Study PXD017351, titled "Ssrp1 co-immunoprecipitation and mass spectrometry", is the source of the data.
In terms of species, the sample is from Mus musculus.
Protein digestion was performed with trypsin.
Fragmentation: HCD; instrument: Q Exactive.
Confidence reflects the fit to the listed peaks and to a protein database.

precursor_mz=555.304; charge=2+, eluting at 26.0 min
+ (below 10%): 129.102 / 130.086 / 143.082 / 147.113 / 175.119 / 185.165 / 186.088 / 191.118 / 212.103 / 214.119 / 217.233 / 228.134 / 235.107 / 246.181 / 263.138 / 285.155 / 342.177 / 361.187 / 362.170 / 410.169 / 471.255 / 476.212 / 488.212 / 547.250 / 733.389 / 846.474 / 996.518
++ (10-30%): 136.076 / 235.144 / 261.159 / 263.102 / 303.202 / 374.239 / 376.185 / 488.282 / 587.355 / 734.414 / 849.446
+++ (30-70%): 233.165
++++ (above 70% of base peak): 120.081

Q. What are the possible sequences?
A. LFDFVNAK[Formyl]K [0.90]

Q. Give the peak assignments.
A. 120.081 -> imm F; 233.165 -> a2; 849.446 -> y7; 303.202 -> y2; 488.282 -> y4; 263.102 -> FD internal; 374.239 -> y3; 734.414 -> y6; 587.355 -> y5; 376.185 -> b3; 261.159 -> b2; 235.107 -> FD-CO internal; 147.113 -> y1; 129.102 -> y1-H2O; 342.177 -> NAK[Formyl] internal; 471.255 -> y4-NH3; 130.086 -> y1-NH3; 228.134 -> AK[Formyl] internal; 362.170 -> DFV internal; 996.518 -> y8; 410.169 -> FDF internal; 285.155 -> VNA internal; 186.088 -> NA internal; 214.119 -> VN internal; 361.187 -> FVN internal; 476.212 -> DFVN internal

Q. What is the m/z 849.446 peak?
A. Assignment for m/z 849.446: y7, i.e. the last 7 residues (DFVNAKK), charge 1+.

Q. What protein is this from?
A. FACT complex subunit SSRP1 (Ssrp1, Q08943), residues 414 to 422.